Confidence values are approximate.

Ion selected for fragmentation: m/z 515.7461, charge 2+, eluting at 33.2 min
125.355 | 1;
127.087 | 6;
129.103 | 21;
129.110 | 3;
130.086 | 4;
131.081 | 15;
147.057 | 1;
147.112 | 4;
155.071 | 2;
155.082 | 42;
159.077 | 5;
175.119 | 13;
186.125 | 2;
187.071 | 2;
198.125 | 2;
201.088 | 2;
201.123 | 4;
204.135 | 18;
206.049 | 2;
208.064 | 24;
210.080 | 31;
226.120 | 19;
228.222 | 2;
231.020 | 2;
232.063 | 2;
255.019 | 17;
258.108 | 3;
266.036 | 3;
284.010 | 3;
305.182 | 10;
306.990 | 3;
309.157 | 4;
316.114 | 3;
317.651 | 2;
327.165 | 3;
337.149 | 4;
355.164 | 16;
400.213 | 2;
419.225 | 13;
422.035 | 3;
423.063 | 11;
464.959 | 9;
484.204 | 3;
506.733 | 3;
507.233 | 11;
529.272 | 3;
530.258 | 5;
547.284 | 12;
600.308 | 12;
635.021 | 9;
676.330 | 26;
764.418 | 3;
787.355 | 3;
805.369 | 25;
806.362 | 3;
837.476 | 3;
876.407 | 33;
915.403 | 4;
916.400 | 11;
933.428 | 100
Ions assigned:
147.11 y1+
204.14 y2+
305.18 y3+
419.23 y4+
547.28 y5+
676.33 y6+
805.37 y7+
876.41 y8+
933.43 y9+
155.08 b2+
226.12 b3+
355.16 b4+
484.20 b5+
129.10 y1-H2O+
130.09 y1-NH3+
186.13 y2-H2O+
529.27 y5-H2O+
530.26 y5-NH3+
787.36 y7-H2O+
916.40 y9-NH3+
337.15 b4-H2O+
127.09 a2+
198.13 a3+
327.17 a4+
507.23 p-NH3++
131.08 int TG-CO
159.08 int TG
201.09 int AE
258.11 int EQ
Suggested sequence: PGAEEQNTGK
Reliability: almost certain, 99%
Modified residues: none; Precursor error: +4.8 ppm; Share of listed intensity explained: 69%; Source protein: Phosphatase and actin regulator 2 (PHACTR2, O75167); Residues: 310-319; Taxon: Homo sapiens

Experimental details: The origin of the sample is Homo sapiens. For these spectra the fragmentation method was HCD.